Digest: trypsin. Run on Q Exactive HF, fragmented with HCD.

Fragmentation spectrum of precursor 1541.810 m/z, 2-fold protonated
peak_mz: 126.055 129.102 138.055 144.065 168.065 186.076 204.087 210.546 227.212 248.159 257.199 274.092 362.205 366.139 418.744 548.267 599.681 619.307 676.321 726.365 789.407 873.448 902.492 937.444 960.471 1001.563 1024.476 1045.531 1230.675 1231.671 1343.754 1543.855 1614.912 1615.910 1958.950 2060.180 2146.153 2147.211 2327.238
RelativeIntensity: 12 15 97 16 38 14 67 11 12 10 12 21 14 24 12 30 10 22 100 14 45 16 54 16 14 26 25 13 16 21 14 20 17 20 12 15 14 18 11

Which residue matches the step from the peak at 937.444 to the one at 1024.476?
A residue mass of 87.032, that of serine (S), matches the observed gap of 87.032.

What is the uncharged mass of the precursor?
First m/z − 1.00728, then × 2: 3081.605 Da.

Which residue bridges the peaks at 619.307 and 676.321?
The gap amounts to 57.014; the matching residue is glycine (G) at residue mass 57.021.

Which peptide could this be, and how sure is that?
KVETNM[Oxidation]AFSPFSIASLLTQVLLGAGENTK
Chance of being right: 99%
Other candidates: -

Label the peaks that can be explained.
248.159 y2, 362.205 y3, 548.267 y5, 619.307 y6, 676.321 y7, 789.407 y8, 902.492 y9, 1001.563 y10, 1230.675 y12, 1343.754 y13, 1543.855 y15, 1614.912 y16, 2146.153 y21, 937.444 b8, 1024.476 b9, 129.102 y1-H2O, 873.448 b8-CH4SO, 960.471 b9-CH4SO, 1231.671 y12 isotope, 1615.910 y16 isotope

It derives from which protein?
Plasma protease C1 inhibitor (SERPING1, P05155), residues 162 to 190.

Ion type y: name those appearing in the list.
y2, y3, y5, y6, y7, y8, y9, y10, y12, y13, y15, y16 and y21.

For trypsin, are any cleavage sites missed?
Yes: after K1 (1 in all).